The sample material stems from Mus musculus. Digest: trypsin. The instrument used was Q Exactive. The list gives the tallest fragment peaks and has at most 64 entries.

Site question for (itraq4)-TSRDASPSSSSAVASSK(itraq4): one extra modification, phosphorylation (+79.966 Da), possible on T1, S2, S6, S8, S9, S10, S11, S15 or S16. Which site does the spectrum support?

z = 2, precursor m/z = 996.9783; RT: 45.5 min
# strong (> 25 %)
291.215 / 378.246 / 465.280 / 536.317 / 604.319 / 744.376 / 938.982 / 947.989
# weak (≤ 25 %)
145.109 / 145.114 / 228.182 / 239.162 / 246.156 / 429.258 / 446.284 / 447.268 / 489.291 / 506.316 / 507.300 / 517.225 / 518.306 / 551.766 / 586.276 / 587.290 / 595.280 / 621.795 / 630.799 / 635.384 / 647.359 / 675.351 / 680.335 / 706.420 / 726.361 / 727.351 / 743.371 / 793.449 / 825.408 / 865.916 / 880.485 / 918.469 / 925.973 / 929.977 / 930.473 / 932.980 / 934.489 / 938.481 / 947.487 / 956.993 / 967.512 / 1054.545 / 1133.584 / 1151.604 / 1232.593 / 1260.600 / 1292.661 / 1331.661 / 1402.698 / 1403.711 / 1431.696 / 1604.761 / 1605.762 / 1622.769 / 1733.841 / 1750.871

It is S6, and not S8, that fits y10 at 1054.545 and y11 at 1151.604. y9 at 967.512, y10 at 1054.545 and y11 at 1151.604 can be explained by S6 but not by S9. Compatible with b3 at 489.291, b4 at 604.319 and b5 at 675.351: S6. Not compatible: S2. The modification is assigned to S6: (itraq4)-TSRDAS(ph)PSSSSAVASSK(itraq4).

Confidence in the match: 0.99
Annotated peaks: y1 at 291.22 | y2 at 378.25 | y3 at 465.28 | y4 at 536.32 | y5 at 635.38 | y6 at 706.42 | y7 at 793.45 | y8 at 880.49 | y9 at 967.51 | y10 at 1054.55 | y11 at 1151.60 | b1 at 246.16 | b3 at 489.29 | b4 at 604.32 | b5 at 675.35 | y3-H2O at 447.27 | y4-H2O at 518.31 | y11-H2O at 1133.58 | y16-H3PO4^2 at 825.41 | b4-NH3 at 587.29 | b6-H3PO4 at 744.38 | b10-H3PO4^2 at 551.77 | b11-H3PO4^2 at 595.28 | b12-H3PO4 at 1260.60 | b12-H3PO4^2 at 630.80 | b13-H3PO4^2 at 680.34 | b16-H3PO4 at 1604.76 | a5 at 647.36 | parent-H3PO4^2 at 947.99 | internal-PSSSSA at 517.23 | tag ion at 145.11 | b16-H3PO4 isotope at 1605.76